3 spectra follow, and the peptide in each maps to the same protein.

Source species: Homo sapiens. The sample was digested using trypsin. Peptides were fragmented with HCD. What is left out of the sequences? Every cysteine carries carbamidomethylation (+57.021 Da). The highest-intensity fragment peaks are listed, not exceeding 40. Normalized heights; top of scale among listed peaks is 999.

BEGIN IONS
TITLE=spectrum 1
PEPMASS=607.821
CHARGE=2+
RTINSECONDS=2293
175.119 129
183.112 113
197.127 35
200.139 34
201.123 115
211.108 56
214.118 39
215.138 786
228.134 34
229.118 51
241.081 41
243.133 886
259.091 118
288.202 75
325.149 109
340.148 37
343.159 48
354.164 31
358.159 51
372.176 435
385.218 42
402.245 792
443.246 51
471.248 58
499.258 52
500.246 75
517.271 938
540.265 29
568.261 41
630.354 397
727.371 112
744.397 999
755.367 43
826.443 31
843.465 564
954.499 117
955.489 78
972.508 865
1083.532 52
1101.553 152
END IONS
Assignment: LEEVNLN[Deamidated]NIR
How sure: high, 99%
Matched peaks: 175.12 y1+, 200.14 NL-CO internal, 201.12 EV-CO internal, 211.11 EV-H2O internal, 214.12 VN internal, 215.14 a2+, 228.13 NL internal, 229.12 EV internal, 241.08 EE-H2O internal, 243.13 b2+, 259.09 EE internal, 288.20 y2+, 325.15 EVN-H2O internal, 340.15 EEV-H2O internal, 343.16 EVN internal, 354.16 b3-H2O+, 358.16 EEV internal, 372.18 b3+, 385.22 y3-NH3+, 402.25 y3+, 443.25 a4+, 471.25 b4+, 499.26 y4-H2O+, 500.25 y4-NH3+, 517.27 y4+, 568.26 b5-NH3+, 630.35 y5+, 727.37 y6-NH3+, 744.40 y6+, 826.44 y7-NH3+, 843.47 y7+, 954.50 y8-H2O+, 955.49 y8-NH3+, 972.51 y8+, 1083.53 y9-H2O+, 1101.55 y9+

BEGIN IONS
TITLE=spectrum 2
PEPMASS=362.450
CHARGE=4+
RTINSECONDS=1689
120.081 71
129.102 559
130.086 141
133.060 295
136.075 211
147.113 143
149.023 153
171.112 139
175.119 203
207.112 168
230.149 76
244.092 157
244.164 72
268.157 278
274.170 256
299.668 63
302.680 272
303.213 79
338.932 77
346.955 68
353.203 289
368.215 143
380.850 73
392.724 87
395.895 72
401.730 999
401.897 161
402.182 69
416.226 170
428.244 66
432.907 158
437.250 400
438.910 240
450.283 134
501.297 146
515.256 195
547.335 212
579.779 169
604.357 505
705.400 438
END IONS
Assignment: DQTTKAPTGPFKR
How sure: fairly high, 90%
Matched peaks: 120.08 imm F, 175.12 y1+, 230.15 TK internal, 244.09 b2+, 268.16 y7+++, 274.17 y4++, 302.68 y5++, 303.21 y2+, 353.20 y6++, 368.22 y10+++, 392.72 y7-H2O++, 401.73 y7++, 401.90 y11+++, 428.24 y8-H2O++, 437.25 y8++, 450.28 y3+, 501.30 y9++, 547.34 y4+, 604.36 y5+, 705.40 y6+

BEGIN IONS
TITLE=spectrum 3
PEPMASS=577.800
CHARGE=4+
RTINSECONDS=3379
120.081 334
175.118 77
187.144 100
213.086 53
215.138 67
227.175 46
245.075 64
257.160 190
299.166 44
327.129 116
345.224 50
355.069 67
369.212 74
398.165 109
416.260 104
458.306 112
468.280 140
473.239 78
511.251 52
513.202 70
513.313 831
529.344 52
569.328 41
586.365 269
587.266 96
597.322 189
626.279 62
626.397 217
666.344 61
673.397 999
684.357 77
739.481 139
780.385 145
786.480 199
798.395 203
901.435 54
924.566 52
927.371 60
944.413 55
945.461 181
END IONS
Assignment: TLENELDELDPDNALLPAGLR
How sure: fairly high, 90%
Matched peaks: 175.12 y1+, 187.14 a2+, 215.14 b2+, 257.16 y5++, 327.13 PDN internal, 345.22 y3+, 398.17 PDNA internal, 416.26 y4+, 511.25 PDNAL internal, 513.31 y5+, 587.27 b5+, 626.40 y6+, 739.48 y7+, 924.57 y9+, 944.41 b8+

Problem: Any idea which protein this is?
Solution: Tropomodulin-1 (TMOD1, P28289).

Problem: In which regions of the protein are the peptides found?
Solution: TLENELDELDPDNALLPAGLR (29-49), DQTTKAPTGPFKR (52-64), LEEVNLNNIR (197-206).

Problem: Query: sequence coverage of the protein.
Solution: The peptides cover 44 of the 359 residues, i.e. 12%.